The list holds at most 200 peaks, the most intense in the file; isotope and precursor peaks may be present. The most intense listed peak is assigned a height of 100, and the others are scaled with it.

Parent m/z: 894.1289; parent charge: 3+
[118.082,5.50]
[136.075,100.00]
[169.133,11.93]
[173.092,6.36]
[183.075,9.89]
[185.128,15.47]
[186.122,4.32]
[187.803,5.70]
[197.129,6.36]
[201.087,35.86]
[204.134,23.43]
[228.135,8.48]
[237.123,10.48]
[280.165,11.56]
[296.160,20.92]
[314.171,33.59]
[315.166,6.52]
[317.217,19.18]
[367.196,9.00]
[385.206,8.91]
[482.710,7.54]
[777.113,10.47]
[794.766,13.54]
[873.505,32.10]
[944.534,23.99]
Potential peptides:
1. EALALGDTDPVTYYNLASVQLELGK (0.90)
Chemical formula: C120H190N28O41
Calculated monoisotopic mass: 2679.3643 Da
Mass error: +0.2 ppm
Matched intensity: 85%
Backbone bonds with an ion: 7 of 24
Neutral mass: 2679.365 Da
Order not shown by the fragments: E1-A2, L5-L16, S18-E22, G24-K25
Peaks accounted for: immonium Y 136.075, int. PV-CO 169.133, a2 173.092, b2-H2O 183.075, int. AL 185.128, y2-H2O 186.122, int. PV 197.129, b2 201.087, y2 204.134, int. NL 228.135, b3-H2O 296.160, b3 314.171, int. SVQ 315.166, y3 317.217, b4-H2O 367.196, b4 385.206, y8 873.505, y9 944.534

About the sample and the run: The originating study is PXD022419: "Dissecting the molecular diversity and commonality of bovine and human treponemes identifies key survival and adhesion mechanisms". Conditions of this sample: material: cell pellet. For digestion, trypsin was used. Measurements were performed with Q Exactive as the instrument.